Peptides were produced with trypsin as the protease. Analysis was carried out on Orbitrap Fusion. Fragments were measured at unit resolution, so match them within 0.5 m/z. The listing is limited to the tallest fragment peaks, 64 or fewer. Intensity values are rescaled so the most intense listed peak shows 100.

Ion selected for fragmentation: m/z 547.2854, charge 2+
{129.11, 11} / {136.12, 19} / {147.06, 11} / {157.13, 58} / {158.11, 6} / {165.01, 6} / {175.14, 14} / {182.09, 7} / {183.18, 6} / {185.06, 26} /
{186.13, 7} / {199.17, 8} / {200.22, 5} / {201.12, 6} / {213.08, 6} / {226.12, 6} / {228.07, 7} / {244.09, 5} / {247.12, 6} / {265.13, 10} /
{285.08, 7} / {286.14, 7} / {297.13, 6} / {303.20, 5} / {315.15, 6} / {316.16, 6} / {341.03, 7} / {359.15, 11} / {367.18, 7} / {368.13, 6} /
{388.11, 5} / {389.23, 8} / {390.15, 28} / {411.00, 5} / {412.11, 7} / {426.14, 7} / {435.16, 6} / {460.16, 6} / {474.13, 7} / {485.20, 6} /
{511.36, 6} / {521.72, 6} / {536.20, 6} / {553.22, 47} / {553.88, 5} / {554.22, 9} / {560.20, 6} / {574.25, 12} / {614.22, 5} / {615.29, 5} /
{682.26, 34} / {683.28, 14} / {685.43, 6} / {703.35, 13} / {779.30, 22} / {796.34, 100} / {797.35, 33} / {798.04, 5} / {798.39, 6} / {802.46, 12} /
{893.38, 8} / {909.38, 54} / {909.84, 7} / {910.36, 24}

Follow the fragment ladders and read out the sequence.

The precursor appears at m/z 547.2854 with charge 2+; its neutral mass is 1092.556 Da.

Here is the y series, read from the C-terminus and starting from water plus a proton (19.018):
y1 175.14: +156.12 = R
y2 303.20: +128.06 = K/Q
y3 390.15: +86.95 = S
y4 553.22: +163.07 = Y
y5 682.26: +129.04 = E
y6 796.34: +114.08 = N
y7 909.38: +113.04 = L/I
MH+ - last y ion: 184.18 = possibly A + L/I, or P + S

Start at 1.007 (a proton) and follow the b series from the N-terminus:
b2 185.06: +184.05 = possibly A + L/I, or P + S
b4 412.11: +227.05 = possibly A + R, or K/Q + V, or L/I + N

These singly charged ions give only part of the sequence: [184.05]LNEYS(K/Q)R. Leu and Ile weigh the same, so both are written L.

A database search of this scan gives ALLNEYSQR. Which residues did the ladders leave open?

The gap of 184.05 is AL, calculated 184.121.
The whole peptide comes to 1092.556 Da, against 1092.556 measured.

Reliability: near certain
Peak annotations:
y6	796.34
a2	157.13
y7	909.38
y4	553.22
y5	682.26
y6 iso1	797.35
y3	390.15
b2	185.06
y6-NH3	779.30
immonium Y	136.12
y5 iso1	683.28
y1	175.14
y2-NH3	286.14
y2-H2O	285.08
b4	412.11
y4-NH3	536.20
y2	303.20